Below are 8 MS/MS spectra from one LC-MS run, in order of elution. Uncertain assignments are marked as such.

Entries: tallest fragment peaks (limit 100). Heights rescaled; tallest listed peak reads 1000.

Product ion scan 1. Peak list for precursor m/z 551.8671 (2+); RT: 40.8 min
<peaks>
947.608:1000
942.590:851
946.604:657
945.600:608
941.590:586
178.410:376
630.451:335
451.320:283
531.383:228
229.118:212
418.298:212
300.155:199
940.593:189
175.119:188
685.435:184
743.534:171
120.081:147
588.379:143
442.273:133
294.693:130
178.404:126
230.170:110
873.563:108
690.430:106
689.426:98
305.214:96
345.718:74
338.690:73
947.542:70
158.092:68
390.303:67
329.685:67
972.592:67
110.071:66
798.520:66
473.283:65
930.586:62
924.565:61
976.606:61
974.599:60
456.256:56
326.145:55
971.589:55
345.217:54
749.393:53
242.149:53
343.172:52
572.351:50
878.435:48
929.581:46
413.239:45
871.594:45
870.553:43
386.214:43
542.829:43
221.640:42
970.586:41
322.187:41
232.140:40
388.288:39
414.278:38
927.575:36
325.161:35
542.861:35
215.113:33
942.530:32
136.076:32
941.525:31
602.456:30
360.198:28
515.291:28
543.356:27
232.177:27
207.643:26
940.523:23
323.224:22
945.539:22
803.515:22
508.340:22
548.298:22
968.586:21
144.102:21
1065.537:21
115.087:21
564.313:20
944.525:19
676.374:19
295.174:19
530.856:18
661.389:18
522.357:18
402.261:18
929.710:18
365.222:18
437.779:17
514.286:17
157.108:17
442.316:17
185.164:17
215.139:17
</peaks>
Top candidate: (+304.21)-ILVLQGR
Assignment confidence: confident
Formula: C44[13C]7H92N12[15N]2O12
Monoisotopic mass: 1101.7195 Da
Order not shown by the fragments: none
Peak labels: 175.12 = y1 +R | 232.14 = y2 +G | 360.20 = y3 +Q | 473.28 = y4 +L | 572.35 = y5 +V | 685.44 = y6 +L | 418.30 = b1 +(+304.21)-I | 531.38 = b2 +L | 630.45 = b3 +V | 743.53 = b4 +L | 871.59 = b5 +Q | 157.11 = y1-18 | 158.09 = y1-17 | 215.11 = y2-17 | 343.17 = y3-17 | 456.26 = y4-17 | 390.30 = a1 | 602.46 = a3 | 542.86 = precursor-18^2+ | 543.36 = precursor-17^2+ | 305.21 = whole tag

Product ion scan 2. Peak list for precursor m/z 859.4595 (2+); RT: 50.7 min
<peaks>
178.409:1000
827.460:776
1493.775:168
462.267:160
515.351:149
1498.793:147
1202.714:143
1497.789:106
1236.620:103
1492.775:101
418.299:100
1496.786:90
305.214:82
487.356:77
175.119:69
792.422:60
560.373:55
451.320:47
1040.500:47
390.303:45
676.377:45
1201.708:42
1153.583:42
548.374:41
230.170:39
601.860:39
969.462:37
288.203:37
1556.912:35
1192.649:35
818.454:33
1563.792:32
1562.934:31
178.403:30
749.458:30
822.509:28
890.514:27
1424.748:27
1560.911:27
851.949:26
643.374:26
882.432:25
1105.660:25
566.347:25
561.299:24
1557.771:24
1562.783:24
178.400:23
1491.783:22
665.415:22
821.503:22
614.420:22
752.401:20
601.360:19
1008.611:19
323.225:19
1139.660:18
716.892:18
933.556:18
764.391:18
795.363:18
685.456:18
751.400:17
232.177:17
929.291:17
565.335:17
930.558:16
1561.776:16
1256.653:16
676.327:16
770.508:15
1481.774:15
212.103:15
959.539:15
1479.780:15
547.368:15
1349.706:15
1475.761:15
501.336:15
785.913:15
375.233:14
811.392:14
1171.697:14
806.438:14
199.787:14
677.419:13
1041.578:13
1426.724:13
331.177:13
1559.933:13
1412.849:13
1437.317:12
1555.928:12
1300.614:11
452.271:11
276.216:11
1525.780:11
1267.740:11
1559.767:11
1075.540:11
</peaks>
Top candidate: (+304.21)-LM(+15.99)LASASFDSTVR
Assignment confidence: fairly confident
Formula: C68[13C]7H125N17[15N]2O24S
Monoisotopic mass: 1716.9041 Da
Order not shown by the fragments: S7-D9, T11-V12
Peak labels: 175.12 = y1 +R | 375.23 = y3 +TV | 462.27 = y4 +S | 811.39 = y7 +SFD | 882.43 = y8 +A | 969.46 = y9 +S | 1040.50 = y10 +A | 1153.58 = y11 +L | 1300.61 = y12 +M(+15.99) | 418.30 = b1 +(+304.21)-L | 565.34 = b2 +M(+15.99) | 749.46 = b4 +LA | 1256.65 = b9 | 1236.62 = y12-64 | 501.34 = b2-64 | 614.42 = b3-64 | 685.46 = b4-64 | 930.56 = b7-64 | 1192.65 = b9-64 | 1426.72 = b11-18 | 1525.78 = b12-18 | 390.30 = a1 | 827.46 = precursor-64^2+ | 305.21 = whole tag

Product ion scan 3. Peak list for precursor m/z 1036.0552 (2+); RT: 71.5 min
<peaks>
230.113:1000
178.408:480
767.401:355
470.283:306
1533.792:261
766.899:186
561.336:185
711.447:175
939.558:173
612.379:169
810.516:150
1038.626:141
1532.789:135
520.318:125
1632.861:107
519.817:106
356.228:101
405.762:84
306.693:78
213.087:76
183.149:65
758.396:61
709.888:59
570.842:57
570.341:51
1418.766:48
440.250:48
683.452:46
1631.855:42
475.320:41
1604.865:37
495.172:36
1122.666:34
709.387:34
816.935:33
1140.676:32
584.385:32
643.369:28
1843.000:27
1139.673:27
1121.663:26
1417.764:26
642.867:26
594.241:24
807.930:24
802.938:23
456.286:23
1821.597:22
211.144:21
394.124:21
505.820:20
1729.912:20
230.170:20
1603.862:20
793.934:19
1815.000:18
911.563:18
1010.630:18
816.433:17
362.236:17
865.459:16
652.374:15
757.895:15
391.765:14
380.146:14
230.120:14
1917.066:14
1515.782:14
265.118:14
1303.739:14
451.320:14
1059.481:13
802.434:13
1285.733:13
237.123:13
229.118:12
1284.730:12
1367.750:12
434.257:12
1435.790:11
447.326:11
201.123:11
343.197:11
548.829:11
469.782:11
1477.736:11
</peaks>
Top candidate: (+304.21)-GLHVVEVTYDDVPIPN
Assignment confidence: confident
Formula: C88[13C]7H148N20[15N]2O29
Monoisotopic mass: 2070.0958 Da
Order not shown by the fragments: Y9-D10, P15-N16
Peak labels: 230.11 = y2 +PN | 343.20 = y3 +I | 440.25 = y4 +P | 362.24 = b1 +(+304.21)-G | 475.32 = b2 +L | 612.38 = b3 +H | 711.45 = b4 +V | 810.52 = b5 +V | 939.56 = b6 +E | 1038.63 = b7 +V | 1139.67 = b8 +T | 570.34 = b8^2+ | 1417.76 = b10 +YD | 709.39 = b10^2+ | 1532.79 = b11 +D | 766.90 = b11^2+ | 1631.86 = b12 +V | 816.43 = b12^2+ | 213.09 = y2-17 | 1121.66 = b8-18 | 561.34 = b8-18^2+ | 1284.73 = b9-18 | 642.87 = b9-18^2+ | 757.90 = b11-18^2+ | 447.33 = a2 | 584.39 = a3 | 683.45 = a4 | 911.56 = a6 | 1010.63 = a7 | 1603.86 = a12 | 183.15 = internal-PI-28 | 201.12 = internal-VT | 211.14 = internal-PI | 229.12 = internal-VE | 237.12 = internal-TY-28 | 265.12 = internal-TY | 380.15 = internal-TYD | 394.12 = internal-YDD | 495.17 = internal-TYDD | 570.84 = b8^2+ isotope | 643.37 = b9-18^2+ isotope | 816.94 = b12^2+ isotope | 1122.67 = b8-18 isotope | 1140.68 = b8 isotope | 1285.73 = b9-18 isotope | 1604.87 = a12 isotope

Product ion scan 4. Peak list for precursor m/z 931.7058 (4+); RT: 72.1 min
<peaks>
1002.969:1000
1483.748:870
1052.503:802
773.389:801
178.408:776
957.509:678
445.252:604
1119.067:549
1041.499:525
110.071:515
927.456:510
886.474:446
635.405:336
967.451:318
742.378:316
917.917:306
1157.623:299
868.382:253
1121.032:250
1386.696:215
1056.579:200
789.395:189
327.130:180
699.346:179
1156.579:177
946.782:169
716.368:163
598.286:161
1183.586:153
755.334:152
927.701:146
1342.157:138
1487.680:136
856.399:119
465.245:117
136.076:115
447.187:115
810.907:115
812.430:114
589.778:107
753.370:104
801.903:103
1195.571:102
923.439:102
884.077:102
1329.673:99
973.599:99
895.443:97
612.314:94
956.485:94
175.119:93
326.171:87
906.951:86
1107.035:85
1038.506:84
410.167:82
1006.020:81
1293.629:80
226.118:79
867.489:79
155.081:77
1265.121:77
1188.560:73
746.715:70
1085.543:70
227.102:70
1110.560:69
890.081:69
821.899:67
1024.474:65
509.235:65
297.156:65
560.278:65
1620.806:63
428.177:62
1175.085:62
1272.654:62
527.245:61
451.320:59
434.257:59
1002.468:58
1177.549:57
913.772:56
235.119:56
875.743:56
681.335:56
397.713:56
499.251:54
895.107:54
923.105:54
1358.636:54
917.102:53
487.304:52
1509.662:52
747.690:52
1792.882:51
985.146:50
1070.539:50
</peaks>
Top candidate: unidentified

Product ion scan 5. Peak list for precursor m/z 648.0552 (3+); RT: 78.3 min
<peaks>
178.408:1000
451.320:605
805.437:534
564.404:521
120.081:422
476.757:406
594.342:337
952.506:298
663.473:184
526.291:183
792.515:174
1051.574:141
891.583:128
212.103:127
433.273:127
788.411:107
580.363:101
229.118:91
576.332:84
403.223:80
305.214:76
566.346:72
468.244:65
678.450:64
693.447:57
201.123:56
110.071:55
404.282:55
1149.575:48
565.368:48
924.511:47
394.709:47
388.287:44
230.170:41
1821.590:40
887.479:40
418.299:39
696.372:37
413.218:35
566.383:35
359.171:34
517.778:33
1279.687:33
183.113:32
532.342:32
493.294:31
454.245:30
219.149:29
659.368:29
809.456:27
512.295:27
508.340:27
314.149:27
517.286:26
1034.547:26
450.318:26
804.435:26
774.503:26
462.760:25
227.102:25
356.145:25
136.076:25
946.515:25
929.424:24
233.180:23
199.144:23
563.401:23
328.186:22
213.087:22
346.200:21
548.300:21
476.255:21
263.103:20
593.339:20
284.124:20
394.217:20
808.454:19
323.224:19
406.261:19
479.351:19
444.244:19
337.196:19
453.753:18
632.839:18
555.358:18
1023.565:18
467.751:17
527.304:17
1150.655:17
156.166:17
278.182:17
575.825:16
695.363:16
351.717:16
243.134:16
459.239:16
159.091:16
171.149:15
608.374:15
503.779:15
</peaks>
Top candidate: (+304.21)-TSTPNFVVEVIK(+304.21)
Assignment confidence: confident
Formula: C77[13C]14H150N16[15N]4O25
Monoisotopic mass: 1941.1432 Da
Order not shown by the fragments: P4-N5
Peak labels: 451.32 = y1 +K(+304.21) | 564.40 = y2 +I | 663.47 = y3 +V | 792.52 = y4 +E | 891.58 = y5 +V | 406.26 = b1 +(+304.21)-T | 493.29 = b2 +S | 594.34 = b3 +T | 805.44 = b5 +PN | 952.51 = b6 +F | 1051.57 = b7 +V | 1279.69 = b9 +VE | 774.50 = y4-18 | 576.33 = b3-18 | 788.41 = b5-17 | 1034.55 = b7-17 | 566.35 = a3 | 924.51 = a6 | 171.15 = internal-VV-28 | 199.14 = internal-VV | 201.12 = internal-VE-28 | 212.10 = internal-PN | 229.12 = internal-VE | 328.19 = internal-VVE | 359.17 = internal-PNF | 120.08 = immonium F | 305.21 = whole tag

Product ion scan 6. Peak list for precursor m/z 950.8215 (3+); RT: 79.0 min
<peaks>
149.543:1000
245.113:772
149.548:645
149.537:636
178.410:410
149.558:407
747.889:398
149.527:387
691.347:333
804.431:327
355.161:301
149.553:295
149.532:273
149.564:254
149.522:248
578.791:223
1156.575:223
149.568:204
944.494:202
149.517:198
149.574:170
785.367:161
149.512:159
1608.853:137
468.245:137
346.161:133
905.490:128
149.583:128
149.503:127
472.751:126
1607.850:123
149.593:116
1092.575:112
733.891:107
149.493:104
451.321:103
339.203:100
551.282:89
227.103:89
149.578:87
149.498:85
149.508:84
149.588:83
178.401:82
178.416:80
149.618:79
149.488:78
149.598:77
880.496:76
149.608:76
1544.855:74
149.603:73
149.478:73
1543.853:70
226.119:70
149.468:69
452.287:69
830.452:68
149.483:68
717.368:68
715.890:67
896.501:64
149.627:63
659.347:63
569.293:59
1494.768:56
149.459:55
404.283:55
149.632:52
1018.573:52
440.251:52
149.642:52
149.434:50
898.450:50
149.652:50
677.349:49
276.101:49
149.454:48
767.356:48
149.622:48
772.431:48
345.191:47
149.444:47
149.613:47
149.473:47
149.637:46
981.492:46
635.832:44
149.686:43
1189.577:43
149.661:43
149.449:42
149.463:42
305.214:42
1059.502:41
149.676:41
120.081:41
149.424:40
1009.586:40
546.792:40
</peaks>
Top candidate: (+304.21)-M(+15.99)QHLNPDPQLIPEQITTDITPE
Assignment confidence: fairly confident
Formula: C118[13C]7H201N29[15N]2O42S
Monoisotopic mass: 2849.4442 Da
Order not shown by the fragments: M1-H3, P6-D7, P8-Q9, P12-I19, P21-E22
Peak labels: 245.11 = y2 +PE | 346.16 = y3 +T | 717.37 = b3 +(+304.21)-M(+15.99)QH | 830.45 = b4 +L | 944.49 = b5 +N | 472.75 = b5^2+ | 1156.58 = b7 +PD | 578.79 = b7^2+ | 691.35 = b9^2+ +PQ | 1494.77 = b10 +L | 747.89 = b10^2+ | 1607.85 = b11 +I | 804.43 = b11^2+ | 227.10 = y2-18 | 880.50 = b5-64 | 1092.58 = b7-64 | 1543.85 = b11-64 | 339.20 = internal-PQL | 355.16 = internal-PEQ | 452.29 = internal-PQLI | 468.25 = internal-IPEQ | 551.28 = internal-PDPQL | 569.29 = internal-PEQIT | 305.21 = whole tag | 1544.86 = b11-64 isotope | 1608.85 = b11 isotope

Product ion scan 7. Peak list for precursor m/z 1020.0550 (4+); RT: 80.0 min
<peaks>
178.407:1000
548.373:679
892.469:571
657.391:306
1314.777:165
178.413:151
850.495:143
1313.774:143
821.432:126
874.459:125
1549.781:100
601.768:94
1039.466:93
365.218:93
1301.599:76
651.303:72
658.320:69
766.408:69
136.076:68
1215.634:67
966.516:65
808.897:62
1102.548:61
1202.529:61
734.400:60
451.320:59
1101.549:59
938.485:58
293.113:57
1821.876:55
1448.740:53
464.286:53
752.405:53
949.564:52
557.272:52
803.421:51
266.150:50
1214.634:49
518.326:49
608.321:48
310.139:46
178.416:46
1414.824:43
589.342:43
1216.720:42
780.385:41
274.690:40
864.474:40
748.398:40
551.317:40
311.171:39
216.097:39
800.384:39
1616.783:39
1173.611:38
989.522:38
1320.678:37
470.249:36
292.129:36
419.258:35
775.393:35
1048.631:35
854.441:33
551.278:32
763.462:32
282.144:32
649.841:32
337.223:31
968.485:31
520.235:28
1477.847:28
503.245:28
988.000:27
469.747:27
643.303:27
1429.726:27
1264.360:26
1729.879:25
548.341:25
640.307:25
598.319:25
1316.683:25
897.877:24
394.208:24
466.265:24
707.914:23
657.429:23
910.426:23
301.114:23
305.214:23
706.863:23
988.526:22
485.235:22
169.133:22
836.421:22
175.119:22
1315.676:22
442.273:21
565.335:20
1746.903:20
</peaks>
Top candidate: (+304.21)-NVSESAPPSFQTPVNTVSSTNLVTPPAVVSSQPK(+304.21) isolated at M+2
Assignment confidence: confident
Formula: C167[13C]14H294N42[15N]4O59
Monoisotopic mass: 4074.1770 Da
Order not shown by the fragments: S3-E4, P8-S9, P13-V23, P26-A27, S31-Q32
Peak labels: 451.32 = y1 +K(+304.21) | 548.37 = y2 +P | 274.69 = y2^2+ | 763.46 = y4 +SQ | 850.50 = y5 +S | 949.56 = y6 +V | 1048.63 = y7 +V | 1216.72 = y9 +PA | 1313.77 = y10 +P | 657.39 = y10^2+ | 1414.82 = y11 +T | 707.91 = y11^2+ | 419.26 = b1 +(+304.21)-N | 518.33 = b2 +V | 734.40 = b4 +SE | 821.43 = b5 +S | 892.47 = b6 +A | 989.52 = b7 +P | 1173.61 = b9 +PS | 1320.68 = b10 +F | 1448.74 = b11 +Q | 1549.78 = b12 +T | 803.42 = b5-18 | 874.46 = b6-18 | 864.47 = a6 | 216.10 = internal-NT | 266.15 = internal-APP | 282.14 = internal-PPS | 311.17 = internal-PVN | 365.22 = internal-PPAV | 464.29 = internal-PPAVV | 551.32 = internal-PPAVVS | 557.27 = internal-PPSFQ | 598.32 = internal-PVNTVS | 658.32 = internal-PPSFQT | 305.21 = whole tag | 1314.78 = y10 isotope

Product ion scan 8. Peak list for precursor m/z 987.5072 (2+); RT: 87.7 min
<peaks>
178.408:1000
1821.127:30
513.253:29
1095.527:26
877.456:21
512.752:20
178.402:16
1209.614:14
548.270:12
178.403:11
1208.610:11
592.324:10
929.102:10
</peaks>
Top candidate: (+304.21)-EGTIGDM(+15.99)AILGITESF
Assignment confidence: fairly confident
Formula: C80[13C]7H141N17[15N]2O30S
Monoisotopic mass: 1972.9988 Da
Order not shown by the fragments: E1-T3, I4-D6, M7-A8, L10-F16
Peak labels: 592.32 = b3 +(+304.21)-EGT | 877.46 = b6 +IGD | 1095.53 = b8 +M(+15.99)A | 1208.61 = b9 +I | 1209.61 = b9 isotope

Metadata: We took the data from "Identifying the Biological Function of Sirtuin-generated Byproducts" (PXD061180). The sample material stems from Homo sapiens. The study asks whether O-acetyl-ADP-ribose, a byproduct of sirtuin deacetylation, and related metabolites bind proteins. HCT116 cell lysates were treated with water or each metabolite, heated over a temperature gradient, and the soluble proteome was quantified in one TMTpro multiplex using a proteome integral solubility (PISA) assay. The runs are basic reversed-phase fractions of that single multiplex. Experimental condition: strain: HCT116; material: cell lysate; extract: soluble fraction after 48-58 °C heat gradient; multiplexed treatments: water control, O-acetyl-ADP-ribose, ADP-ribose, nicotinamide, NAD, AMP (1 mM each). Peptides were produced with trypsin as the protease. Setup: Orbitrap Fusion Lumos, HCD.